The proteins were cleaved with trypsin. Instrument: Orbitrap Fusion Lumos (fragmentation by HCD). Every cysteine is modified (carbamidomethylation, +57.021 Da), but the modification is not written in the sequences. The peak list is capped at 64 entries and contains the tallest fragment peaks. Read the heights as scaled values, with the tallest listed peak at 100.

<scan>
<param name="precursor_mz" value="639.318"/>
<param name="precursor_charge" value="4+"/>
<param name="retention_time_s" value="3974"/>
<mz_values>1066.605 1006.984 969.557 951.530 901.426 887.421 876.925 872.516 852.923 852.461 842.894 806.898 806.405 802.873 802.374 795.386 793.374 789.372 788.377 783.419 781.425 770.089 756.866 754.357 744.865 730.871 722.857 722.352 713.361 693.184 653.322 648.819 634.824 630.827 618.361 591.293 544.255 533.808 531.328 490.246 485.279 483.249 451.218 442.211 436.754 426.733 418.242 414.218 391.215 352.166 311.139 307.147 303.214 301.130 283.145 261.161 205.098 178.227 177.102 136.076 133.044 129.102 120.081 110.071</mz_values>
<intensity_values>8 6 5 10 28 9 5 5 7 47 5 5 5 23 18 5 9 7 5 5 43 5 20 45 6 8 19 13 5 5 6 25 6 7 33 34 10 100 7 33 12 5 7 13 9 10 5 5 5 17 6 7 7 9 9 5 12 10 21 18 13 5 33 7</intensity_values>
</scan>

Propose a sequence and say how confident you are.
HYLKPYYTTEFCVAYSLDRK (confidence 0.99)

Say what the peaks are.
mz,ion
110.071,imm(H)
120.081,imm(F)
129.102,y1-H2O
133.044,imm(C(cam))
136.076,imm(Y)
301.130,b2
303.214,y2
391.215,y6++
414.218,b3
418.242,y3
426.733,y7++
483.249,b7++
531.328,y4
618.361,y5
634.824,precursor-H2O++++
648.819,b10++
722.352,b11++
722.857,b11++ isotope
744.865,y12++
781.425,y6
793.374,b12-H2O++
795.386,y13++
802.374,b12++
802.873,b12++ isotope
806.405,y19+++
842.894,b13-H2O++
852.461,y7
876.925,y14++
887.421,b14++
951.530,y8
1006.984,y16++

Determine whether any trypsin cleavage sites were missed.
1, after R19.

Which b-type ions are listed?
b2, b3, b7, b10, b11, b12 and b14.

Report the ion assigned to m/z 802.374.
At m/z 802.374: b12++, corresponding to the first 12 residues (HYLKPYYTTEFC), charge 2+.